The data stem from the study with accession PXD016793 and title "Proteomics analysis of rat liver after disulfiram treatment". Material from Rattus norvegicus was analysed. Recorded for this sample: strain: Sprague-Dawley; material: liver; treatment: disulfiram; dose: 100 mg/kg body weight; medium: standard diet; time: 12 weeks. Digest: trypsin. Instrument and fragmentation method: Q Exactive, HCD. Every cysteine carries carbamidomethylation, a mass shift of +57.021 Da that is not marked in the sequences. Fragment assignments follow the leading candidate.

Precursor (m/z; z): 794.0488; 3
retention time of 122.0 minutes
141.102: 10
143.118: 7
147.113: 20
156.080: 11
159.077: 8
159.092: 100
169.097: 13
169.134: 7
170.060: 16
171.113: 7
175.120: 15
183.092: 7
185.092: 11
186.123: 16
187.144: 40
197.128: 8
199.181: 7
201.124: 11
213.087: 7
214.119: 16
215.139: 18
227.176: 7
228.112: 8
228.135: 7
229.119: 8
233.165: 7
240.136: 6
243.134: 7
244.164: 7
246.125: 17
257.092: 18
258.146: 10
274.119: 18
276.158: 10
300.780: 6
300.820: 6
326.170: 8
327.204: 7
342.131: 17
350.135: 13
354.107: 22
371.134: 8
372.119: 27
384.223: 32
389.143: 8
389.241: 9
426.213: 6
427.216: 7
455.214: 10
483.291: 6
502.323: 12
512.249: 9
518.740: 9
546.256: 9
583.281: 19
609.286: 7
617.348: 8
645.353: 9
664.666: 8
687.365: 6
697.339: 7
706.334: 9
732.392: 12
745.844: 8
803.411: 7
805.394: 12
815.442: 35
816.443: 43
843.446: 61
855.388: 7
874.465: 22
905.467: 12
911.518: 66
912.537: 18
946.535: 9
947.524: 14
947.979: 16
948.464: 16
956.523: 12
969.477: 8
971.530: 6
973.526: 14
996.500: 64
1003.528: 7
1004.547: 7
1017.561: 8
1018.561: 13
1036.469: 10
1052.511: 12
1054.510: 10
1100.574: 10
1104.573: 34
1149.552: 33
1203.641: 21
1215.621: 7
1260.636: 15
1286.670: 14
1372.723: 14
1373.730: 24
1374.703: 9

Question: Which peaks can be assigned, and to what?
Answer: 147.11 y1 +K; 276.16 y2 +E; 389.24 y3 +L; 502.32 y4 +I; 617.35 y5 +D; 843.45 y7 +PE; 956.52 y8 +I; 1215.62 y10 +CV; 1286.67 y11 +A; 947.98 y16++; 996.50 y17++ +P; 664.67 y17+++; 274.12 b2 +WS; 389.14 b3 +D; 258.15 y2-H2O; 371.13 b3-H2O; 246.13 a2; 342.13 int. PED; 455.21 int. IPED; 697.34 int. PEDILE; 706.33 int. PPTCLH; 159.09 immonium W

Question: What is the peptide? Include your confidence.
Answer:
- WSDPPTCLHACVIPEDILEK (0.99)